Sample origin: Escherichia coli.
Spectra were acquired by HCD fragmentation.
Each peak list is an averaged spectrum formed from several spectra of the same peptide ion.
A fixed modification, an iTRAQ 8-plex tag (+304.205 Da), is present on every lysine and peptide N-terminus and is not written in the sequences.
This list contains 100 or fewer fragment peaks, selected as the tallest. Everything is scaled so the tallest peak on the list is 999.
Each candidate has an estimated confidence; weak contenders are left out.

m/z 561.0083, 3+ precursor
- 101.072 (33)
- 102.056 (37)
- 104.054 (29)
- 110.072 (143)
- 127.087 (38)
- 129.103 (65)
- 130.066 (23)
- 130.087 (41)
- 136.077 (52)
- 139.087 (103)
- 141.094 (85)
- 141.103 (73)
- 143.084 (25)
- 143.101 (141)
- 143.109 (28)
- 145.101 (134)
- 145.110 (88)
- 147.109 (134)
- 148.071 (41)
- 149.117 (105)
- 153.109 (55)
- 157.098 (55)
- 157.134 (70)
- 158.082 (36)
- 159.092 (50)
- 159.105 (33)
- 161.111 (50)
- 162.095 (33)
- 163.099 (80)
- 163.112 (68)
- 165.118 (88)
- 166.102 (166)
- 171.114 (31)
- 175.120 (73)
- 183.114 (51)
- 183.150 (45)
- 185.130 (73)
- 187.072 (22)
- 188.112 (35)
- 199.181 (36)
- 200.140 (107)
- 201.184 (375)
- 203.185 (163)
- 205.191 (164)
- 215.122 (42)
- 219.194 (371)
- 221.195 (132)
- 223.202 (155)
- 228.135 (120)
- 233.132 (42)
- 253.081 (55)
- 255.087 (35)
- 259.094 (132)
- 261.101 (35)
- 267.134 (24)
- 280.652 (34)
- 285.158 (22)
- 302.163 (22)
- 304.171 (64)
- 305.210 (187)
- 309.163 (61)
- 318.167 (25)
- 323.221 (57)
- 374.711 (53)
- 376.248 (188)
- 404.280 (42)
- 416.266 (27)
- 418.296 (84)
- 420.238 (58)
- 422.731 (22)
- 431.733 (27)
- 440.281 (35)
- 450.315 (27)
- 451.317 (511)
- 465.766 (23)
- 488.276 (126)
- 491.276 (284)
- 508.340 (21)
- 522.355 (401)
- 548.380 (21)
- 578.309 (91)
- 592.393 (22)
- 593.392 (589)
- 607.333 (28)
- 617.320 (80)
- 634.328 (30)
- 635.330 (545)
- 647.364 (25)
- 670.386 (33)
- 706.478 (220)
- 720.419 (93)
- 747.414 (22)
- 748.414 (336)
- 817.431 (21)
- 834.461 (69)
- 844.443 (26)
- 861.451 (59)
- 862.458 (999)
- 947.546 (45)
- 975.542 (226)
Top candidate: ADSGLNIIAAK, near certain, 99%
Explained intensity: 51%; Backbone bonds with an ion: 10 of 10; Species: Escherichia coli
Fragment assignments:
- b6, 862.458
- y3, 593.392
- b4, 635.330
- y1, 451.317
- y2, 522.355
- b5, 748.414
- b2, 491.276
- b7, 975.542
- y4, 706.478
- b1, 376.248
- intact tag, 305.210
- internal LN, 228.135
- internal LN-CO, 200.140
- a5, 720.419
- b3, 578.309
- b4-H2O, 617.320
- internal IA, 185.130
- internal IA-CO, 157.134
- a6, 834.461
- a7, 947.546
- internal GL, 171.114
- a4, 607.333
- b6-H2O, 844.443
- internal AA, 143.084
- internal GLN, 285.158